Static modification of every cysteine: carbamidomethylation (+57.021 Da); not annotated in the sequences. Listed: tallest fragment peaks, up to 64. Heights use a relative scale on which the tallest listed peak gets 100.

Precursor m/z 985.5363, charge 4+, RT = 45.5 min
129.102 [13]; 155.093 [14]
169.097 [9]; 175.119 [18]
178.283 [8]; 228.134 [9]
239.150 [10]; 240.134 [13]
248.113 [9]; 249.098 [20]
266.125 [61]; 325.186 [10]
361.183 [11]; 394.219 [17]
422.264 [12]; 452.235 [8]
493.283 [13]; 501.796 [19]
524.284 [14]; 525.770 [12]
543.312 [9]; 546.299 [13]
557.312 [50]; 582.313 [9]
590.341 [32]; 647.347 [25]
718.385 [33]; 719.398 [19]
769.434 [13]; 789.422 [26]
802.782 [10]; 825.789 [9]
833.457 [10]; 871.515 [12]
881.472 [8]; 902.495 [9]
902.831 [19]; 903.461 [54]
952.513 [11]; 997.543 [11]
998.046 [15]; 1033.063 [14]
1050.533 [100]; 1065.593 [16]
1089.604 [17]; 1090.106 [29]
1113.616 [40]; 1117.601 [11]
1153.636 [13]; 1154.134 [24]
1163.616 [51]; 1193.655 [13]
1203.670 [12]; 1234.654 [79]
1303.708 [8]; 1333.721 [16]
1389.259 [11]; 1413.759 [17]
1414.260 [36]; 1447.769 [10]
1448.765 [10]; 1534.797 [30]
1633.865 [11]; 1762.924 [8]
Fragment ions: y1 = 175.119; y3 = 361.183; y5 = 546.299; y6 = 647.347; y7 = 718.385; y7 3+ = 240.134; y8 = 789.422; y9 = 903.461; y9 2+ = 452.235; y10 = 1050.533; y10 2+ = 525.770; y11 = 1163.616; y11 2+ = 582.313; y12 = 1234.654; y13 = 1333.721; y14 = 1447.769; y15 = 1534.797; y16 = 1633.865; y17 2+ = 881.472; y28 2+ = 1413.759; b2 = 266.125; b3 = 394.219; b5 = 590.341; b8 = 871.515; b9 2+ = 493.283; b10 = 1113.616; b10 2+ = 557.312; b14 2+ = 719.398; b16 2+ = 833.457; b19 2+ = 997.543; b20 2+ = 1033.063; b21 2+ = 1089.604; b22 2+ = 1153.636; b25 2+ = 1303.708; b26 3+ = 902.495; b35 3+ = 1193.655; b2-H2O = 248.113; b2-NH3 = 249.098; int(PA) = 169.097; int(LN) = 228.134; int(PGGI) = 325.186; int(PALNQ) = 524.284; b26 3+ M+1 = 902.831; b19 2+ M+1 = 998.046; b21 2+ M+1 = 1090.106; b22 2+ M+1 = 1154.134; y28 2+ M+1 = 1414.260; y14 M+1 = 1448.765
Shortlist:
1) HQKPVPALNQPGGIVEKEAAIQVSNVAIFNAATGKADR, confident, 99%
Elemental formula: C173H284N52O53
Matched intensity: 85%
Protein: Large ribosomal subunit protein uL24 (rplX, P60625)
Residues: 45-82
Taxon: Escherichia coli
Measured neutral mass: 3938.116 Da

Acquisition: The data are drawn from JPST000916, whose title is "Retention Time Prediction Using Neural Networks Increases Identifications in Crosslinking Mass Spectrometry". Sample species: Escherichia coli. Experimental condition: material: Fanconi anaemia monoubiquitin ligase complex; extract: SCX fractionation; fraction: SCX 25 to 28. The protein sample was treated with trypsin for digestion. The mass spectrometer used for acquisition was Q Exactive.